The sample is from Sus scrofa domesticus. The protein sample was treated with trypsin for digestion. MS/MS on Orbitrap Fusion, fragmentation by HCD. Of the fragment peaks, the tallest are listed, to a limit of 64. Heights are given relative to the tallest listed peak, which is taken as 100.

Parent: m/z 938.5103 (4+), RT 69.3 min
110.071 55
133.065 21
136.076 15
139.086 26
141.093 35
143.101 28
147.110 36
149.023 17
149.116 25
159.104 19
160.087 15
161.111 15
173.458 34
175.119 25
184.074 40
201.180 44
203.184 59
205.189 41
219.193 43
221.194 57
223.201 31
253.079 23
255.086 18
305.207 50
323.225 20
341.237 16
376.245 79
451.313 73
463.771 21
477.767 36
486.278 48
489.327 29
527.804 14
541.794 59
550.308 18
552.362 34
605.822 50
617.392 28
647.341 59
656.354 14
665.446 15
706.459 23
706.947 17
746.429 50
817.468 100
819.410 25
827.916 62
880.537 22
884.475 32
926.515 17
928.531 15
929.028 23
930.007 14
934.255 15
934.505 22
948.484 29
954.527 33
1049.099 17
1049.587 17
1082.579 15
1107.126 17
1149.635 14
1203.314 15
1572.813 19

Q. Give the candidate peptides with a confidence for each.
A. (itraq8)-ALQEAHQQTLDDLQAEEDK(itraq8)VNTLTK(itraq8) 99%

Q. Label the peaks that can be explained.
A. 451.313 -> y1 +K(itraq8), 552.362 -> y2 +T, 665.446 -> y3 +L, 880.537 -> y5 +NT, 706.459 -> y7(2+) +K(itraq8)V, 928.531 -> y11(2+), 1049.099 -> y13(2+) +LQ, 376.245 -> b1 +(itraq8)-A, 489.327 -> b2 +L, 617.392 -> b3 +Q, 746.429 -> b4 +E, 817.468 -> b5 +A, 954.527 -> b6 +H, 477.767 -> b6(2+), 1082.579 -> b7 +Q, 541.794 -> b7(2+), 605.822 -> b8(2+) +Q, 656.354 -> b9(2+) +T, 827.916 -> b12(2+) +LDD, 948.484 -> b14(2+) +LQ, 647.341 -> b9-18(2+), 819.410 -> b12-17(2+), 934.255 -> prec-17(4+), 110.071 -> imm. H, 929.028 -> y11(2+) 13C, 934.505 -> prec-17(4+) 13C

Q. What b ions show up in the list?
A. b1, b2, b3, b4, b5, b6, b7, b8, b9, b12 and b14.

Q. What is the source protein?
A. Myosin-2 (MYH2, Q9TV63), residues 1002 to 1026 (not unique: other genes encoding it, 12).

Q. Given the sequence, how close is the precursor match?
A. Theoretical m/z 938.5124; mass error -2.2 ppm.

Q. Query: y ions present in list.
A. y1, y2, y3, y5, y7, y11 and y13.